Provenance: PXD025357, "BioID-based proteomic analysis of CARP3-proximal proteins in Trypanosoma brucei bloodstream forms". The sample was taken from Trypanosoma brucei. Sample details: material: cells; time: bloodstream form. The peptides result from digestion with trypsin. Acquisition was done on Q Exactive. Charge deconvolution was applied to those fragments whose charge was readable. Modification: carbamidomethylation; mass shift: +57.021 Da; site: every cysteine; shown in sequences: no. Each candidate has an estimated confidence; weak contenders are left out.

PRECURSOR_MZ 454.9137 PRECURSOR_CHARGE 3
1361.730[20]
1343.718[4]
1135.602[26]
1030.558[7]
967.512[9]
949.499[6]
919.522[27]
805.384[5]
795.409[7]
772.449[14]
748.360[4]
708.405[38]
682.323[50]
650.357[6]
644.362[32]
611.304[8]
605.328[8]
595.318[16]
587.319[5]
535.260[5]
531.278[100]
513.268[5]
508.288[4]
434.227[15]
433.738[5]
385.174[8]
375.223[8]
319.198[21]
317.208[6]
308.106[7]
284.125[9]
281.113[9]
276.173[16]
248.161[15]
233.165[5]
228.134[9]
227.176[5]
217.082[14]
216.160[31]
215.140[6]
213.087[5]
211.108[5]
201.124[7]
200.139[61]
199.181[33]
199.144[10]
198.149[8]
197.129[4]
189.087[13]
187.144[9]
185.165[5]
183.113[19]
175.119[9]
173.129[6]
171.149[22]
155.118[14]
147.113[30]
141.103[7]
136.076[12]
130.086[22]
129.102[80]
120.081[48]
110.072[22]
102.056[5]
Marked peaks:
  147.113 y1
  248.161 y2
  319.198 y3
  434.227 y4
  531.278 y5
  644.362 y6
  919.522 y8
  1135.602 y10
  228.134 b2
  129.102 y1-H2O
  130.086 y1-NH3
  513.268 y5-H2O
  1030.558 y9-H2O
  211.108 b2-NH3
  200.139 a2
  173.129 int. LS-CO
  183.113 int. LS-H2O
  189.087 int. SE-CO
  201.124 int. LS
  213.087 int. PD
  217.082 int. SE
  276.173 int. FK
  284.125 int. PDA
  385.174 int. PDAT
  102.056 imm(E)
  120.081 imm(F)
Top hit: NLSEFKLPDATK 99%
Modified residues: none
Chemical formula: C61H99N15O20
Calculated monoisotopic mass: 1361.7191 Da
Error: +0.1 ppm
Bond coverage: 8 of 11
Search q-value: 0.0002
Protein's organism: Trypanosoma brucei
Order not shown by the fragments: N1-L2, S3-E4, F5-K6